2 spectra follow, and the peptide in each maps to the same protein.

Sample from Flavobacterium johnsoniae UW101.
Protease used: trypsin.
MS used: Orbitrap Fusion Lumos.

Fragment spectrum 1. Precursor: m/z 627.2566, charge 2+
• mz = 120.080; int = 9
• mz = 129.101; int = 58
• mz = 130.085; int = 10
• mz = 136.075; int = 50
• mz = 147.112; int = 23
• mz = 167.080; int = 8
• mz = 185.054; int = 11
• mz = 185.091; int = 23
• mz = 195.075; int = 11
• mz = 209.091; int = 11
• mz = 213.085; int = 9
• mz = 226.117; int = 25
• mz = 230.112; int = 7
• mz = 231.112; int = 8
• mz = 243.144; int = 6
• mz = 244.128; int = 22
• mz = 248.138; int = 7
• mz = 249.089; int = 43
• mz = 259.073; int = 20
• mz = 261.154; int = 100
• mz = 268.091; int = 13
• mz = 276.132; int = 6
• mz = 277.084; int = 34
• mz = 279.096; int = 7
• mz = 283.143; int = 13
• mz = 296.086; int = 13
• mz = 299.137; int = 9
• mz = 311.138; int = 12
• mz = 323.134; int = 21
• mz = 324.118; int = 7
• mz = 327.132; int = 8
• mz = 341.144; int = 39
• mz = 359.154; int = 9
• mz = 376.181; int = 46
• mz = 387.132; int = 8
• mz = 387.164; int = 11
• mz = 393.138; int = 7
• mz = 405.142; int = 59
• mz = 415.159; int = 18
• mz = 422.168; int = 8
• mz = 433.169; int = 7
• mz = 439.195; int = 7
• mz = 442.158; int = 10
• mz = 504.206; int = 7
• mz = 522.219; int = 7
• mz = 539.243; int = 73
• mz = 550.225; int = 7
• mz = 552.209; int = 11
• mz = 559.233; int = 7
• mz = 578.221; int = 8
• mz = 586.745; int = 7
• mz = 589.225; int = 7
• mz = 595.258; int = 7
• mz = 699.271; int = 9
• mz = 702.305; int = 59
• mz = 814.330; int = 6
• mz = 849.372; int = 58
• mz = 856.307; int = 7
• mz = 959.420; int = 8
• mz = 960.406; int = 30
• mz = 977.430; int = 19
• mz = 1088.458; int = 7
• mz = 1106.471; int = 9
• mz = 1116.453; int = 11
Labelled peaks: 147.112 is y1 +K, 261.154 is y2 +N, 376.181 is y3 +D, 539.243 is y4 +Y, 702.305 is y5 +Y, 849.372 is y6 +F, 977.430 is y7 +Q, 1106.471 is y8 +E, 277.084 is b2 +M[Oxidation]E, 405.142 is b3 +Q, 552.209 is b4 +F, 129.101 is y1-H2O, 130.085 is y1-NH3, 243.144 is y2-H2O, 244.128 is y2-NH3, 359.154 is y3-NH3, 522.219 is y4-NH3, 959.420 is y7-H2O, 960.406 is y7-NH3, 1088.458 is y8-H2O, 213.085 is b2-CH4SO, 259.073 is b2-H2O, 341.144 is b3-CH4SO, 387.132 is b3-H2O, 814.330 is b6-CH4SO, 249.089 is a2, 595.258 is precursor-CH4SO++, 248.138 is int(QF-CO), 276.132 is int(QF), 279.096 is int(YD), 283.143 is int(FY-CO), 299.137 is int(YY-CO), 311.138 is int(FY), 327.132 is int(YY), 393.138 is int(YDN), 439.195 is int(QFY), 442.158 is int(YYD), 589.225 is int(FYYD), 120.080 is immonium F, 136.075 is immonium Y
Peptide candidates:
1. M[Oxidation]EQFYYDNK (99%)

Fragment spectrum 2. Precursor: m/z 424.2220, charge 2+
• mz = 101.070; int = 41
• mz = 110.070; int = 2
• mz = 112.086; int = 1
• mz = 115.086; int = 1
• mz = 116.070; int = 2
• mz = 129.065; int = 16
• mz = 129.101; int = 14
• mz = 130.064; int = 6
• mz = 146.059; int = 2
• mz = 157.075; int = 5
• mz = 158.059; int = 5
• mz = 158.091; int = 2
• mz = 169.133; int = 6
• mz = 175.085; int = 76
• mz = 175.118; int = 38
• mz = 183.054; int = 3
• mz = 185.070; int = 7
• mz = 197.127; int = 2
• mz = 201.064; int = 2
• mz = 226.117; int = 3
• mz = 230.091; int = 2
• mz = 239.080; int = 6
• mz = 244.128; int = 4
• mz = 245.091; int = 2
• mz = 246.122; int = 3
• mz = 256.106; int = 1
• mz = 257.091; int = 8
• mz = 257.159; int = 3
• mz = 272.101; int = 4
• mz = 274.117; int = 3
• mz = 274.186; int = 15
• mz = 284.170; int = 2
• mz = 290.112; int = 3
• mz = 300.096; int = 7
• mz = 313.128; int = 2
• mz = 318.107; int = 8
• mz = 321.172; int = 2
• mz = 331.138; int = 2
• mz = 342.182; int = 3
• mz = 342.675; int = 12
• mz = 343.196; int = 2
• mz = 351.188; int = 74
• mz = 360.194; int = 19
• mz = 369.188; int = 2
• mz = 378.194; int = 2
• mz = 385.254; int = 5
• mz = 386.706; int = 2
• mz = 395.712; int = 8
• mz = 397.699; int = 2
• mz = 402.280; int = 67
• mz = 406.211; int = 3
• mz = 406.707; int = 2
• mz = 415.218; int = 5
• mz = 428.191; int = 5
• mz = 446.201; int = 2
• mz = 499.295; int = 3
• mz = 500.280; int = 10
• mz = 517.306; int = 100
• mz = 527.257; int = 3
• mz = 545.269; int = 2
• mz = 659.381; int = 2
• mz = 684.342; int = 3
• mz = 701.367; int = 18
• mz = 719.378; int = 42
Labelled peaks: 175.118 is y1 +R, 274.186 is y2 +V, 402.280 is y3 +K, 517.306 is y4 +D, 719.378 is y5 +W[Oxidation], 360.194 is y5++, 395.712 is y6++ +A, 129.065 is b2 +GA, 331.138 is b3 +W[Oxidation], 158.091 is y1-NH3, 257.159 is y2-NH3, 385.254 is y3-NH3, 499.295 is y4-H2O, 500.280 is y4-NH3, 701.367 is y5-H2O, 351.188 is y5-H2O++, 386.706 is y6-H2O++, 313.128 is b3-H2O, 101.070 is a2, 415.218 is precursor-H2O++, 244.128 is int(DK), 246.122 is int(AW[Oxidation]-CO), 274.117 is int(AW[Oxidation]), 290.112 is int(W[Oxidation]D-CO), 318.107 is int(W[Oxidation]D), 343.196 is int(DKV), 446.201 is int(W[Oxidation]DK), 545.269 is int(W[Oxidation]DKV), 112.086 is immonium R-NH3
Peptide candidates:
1. GAW[Oxidation]DKVR (90%)

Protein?
cytochrome-c oxidase (Fjoh_2537, A5FGW0).

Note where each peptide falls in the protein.
MEQFYYDNK (3-11), GAWDKVR (295-301).

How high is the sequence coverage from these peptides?
16 of 727 residues covered (2%).